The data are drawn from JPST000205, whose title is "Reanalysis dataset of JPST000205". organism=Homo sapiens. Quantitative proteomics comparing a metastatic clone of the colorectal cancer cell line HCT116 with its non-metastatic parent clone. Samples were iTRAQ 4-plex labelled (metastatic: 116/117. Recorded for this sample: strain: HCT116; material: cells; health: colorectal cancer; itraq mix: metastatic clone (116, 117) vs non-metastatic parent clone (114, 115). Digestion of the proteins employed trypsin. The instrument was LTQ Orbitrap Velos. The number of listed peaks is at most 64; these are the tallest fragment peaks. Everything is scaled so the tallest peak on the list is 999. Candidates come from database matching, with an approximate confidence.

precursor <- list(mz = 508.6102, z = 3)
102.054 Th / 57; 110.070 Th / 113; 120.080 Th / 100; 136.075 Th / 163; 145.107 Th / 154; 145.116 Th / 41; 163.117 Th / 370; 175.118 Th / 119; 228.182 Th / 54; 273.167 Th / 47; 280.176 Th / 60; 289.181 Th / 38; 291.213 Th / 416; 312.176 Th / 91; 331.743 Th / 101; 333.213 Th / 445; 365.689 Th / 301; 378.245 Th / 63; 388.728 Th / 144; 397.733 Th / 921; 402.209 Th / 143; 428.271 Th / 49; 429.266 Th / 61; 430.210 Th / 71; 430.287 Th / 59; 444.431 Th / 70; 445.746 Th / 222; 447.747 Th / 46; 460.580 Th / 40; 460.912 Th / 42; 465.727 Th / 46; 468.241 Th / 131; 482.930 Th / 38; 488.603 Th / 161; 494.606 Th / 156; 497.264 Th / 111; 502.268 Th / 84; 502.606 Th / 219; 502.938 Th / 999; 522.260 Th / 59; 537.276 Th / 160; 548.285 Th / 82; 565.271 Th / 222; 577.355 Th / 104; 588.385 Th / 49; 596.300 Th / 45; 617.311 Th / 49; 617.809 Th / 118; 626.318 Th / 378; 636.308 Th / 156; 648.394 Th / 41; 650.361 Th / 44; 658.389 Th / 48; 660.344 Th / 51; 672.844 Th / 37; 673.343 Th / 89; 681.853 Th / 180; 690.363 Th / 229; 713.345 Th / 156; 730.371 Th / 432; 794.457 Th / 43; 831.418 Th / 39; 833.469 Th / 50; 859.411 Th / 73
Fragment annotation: Imm-E (102.054) | Imm-F (120.080) | b1 (273.167) | y3-17^2+ (289.181) | y1 (291.213) | y4^2+ (333.213) | b4^2+ (365.689) | y5-18^2+ (388.728) | y5^2+ (397.733) | b2 (429.266) | b5^2+ (430.210) | y2-17 (430.287) | b6^2+ (465.727) | precursor-18^3+ (502.606) | precursor-17^3+ (502.938) | y7^2+ (548.285) | y3-17 (577.355) | b8^2+ (617.311) | y4-17 (648.394) | b4-17 (713.345) | b4 (730.371) | y5 (794.457) | a5 (831.418) | b5 (859.411)
ID: (itraq4)-QRWDEAFRK(itraq4)
Confidence in the match: 0.90
Modified residues: an iTRAQ 4-plex tag on the N-terminus and an iTRAQ 4-plex tag on K9
Molecular formula: C63[13C]6H106N20[15N]2O17
Bond coverage: 6 of 8
Protein match: DNA repair nuclease/redox regulator APEX1 (APEX1, P27695)
Location: 186-194
Taxon: Homo sapiens
Measured neutral mass: 1522.809 Da